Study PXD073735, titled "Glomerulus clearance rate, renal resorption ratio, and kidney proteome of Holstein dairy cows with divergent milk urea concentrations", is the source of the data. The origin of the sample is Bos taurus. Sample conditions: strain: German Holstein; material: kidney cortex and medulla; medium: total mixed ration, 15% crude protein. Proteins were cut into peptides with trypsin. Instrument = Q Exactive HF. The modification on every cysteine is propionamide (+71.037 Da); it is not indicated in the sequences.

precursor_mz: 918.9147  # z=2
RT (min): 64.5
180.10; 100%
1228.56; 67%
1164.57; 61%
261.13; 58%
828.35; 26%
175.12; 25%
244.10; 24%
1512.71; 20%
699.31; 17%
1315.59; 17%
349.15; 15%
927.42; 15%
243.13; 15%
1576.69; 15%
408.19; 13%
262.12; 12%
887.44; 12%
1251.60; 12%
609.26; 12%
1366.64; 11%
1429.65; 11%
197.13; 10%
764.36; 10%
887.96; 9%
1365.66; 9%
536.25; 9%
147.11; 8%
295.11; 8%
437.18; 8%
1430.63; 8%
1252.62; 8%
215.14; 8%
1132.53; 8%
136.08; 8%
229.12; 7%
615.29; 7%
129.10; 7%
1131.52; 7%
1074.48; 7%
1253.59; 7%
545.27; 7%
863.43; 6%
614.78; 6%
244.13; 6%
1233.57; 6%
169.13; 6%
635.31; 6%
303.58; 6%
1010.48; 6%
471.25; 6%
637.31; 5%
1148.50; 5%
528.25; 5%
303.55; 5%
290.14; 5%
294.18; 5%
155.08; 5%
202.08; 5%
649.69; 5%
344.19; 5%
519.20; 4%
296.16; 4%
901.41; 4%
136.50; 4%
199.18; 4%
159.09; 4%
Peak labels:
y1+	175.12
y2+	290.14
y3+	437.18
y4+	536.25
y5+	699.31
y6+	828.35
y7+	927.42
y8+	1074.48
y9+	1131.52
y10+	1228.56
y10++	614.78
y11+	1315.59
y12+	1429.65
y13+	1576.69
b2+	261.13
b3+	408.19
b5+	609.26
y5-CH4SO+	635.31
y6-CH4SO+	764.36
y8-CH4SO+	1010.48
y10-CH4SO+	1164.57
y11-CH4SO+	1251.60
y13-CH4SO+	1512.71
b2-CH4SO+	197.13
b3-CH4SO+	344.19
b5-CH4SO+	545.27
int FNS	349.15
imm(Y)	136.08
y10++ M+1	615.29
y9+ M+1	1132.53
Suggested sequence: LM[Oxidation]FNSPGFVEYVM[Oxidation]DR [near certain, 99%]
Modifications: oxidation on M2 and oxidation on M13
Chemical formula: C82H121N19O25S2
Monoisotopic mass: 1835.8222 Da
Error: -4.0 ppm
Explained intensity: 58%
Cleavages seen: 13 of 14
Source protein: 26S proteasome non-ATPase regulatory subunit 5 (PSMD5, Q0P5A6)
Protein positions: 429-443
Protein's organism: Bos taurus
Neutral mass: 1835.815 Da